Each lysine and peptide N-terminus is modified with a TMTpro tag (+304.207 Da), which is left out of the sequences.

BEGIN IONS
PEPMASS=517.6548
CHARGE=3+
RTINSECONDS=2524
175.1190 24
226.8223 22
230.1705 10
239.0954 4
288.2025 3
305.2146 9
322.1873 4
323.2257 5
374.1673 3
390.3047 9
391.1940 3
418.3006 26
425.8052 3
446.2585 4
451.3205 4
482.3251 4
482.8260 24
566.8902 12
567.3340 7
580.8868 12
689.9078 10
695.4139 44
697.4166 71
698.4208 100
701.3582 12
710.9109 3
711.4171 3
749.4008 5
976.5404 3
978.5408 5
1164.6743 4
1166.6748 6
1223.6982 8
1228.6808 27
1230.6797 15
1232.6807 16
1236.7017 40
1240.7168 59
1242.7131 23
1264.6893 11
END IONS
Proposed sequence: IKGGPVSER, 0.60; or LKGGPVSER, 0.35
The I/L forms fit the peaks equally well.
Neutral mass: 1549.943 Da
Peak annotations (best match): 175.12 y1 | 305.21 cleaved tag | 374.17 y3-NH3 | 390.30 a1 | 391.19 y3 | 418.30 b1 | 425.81 b2 2+ | 482.83 b4 2+ | 567.33 y8 2+ | 580.89 b6 2+ | 701.36 y7

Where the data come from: The protease used was trypsin. Measured on Orbitrap Fusion Lumos.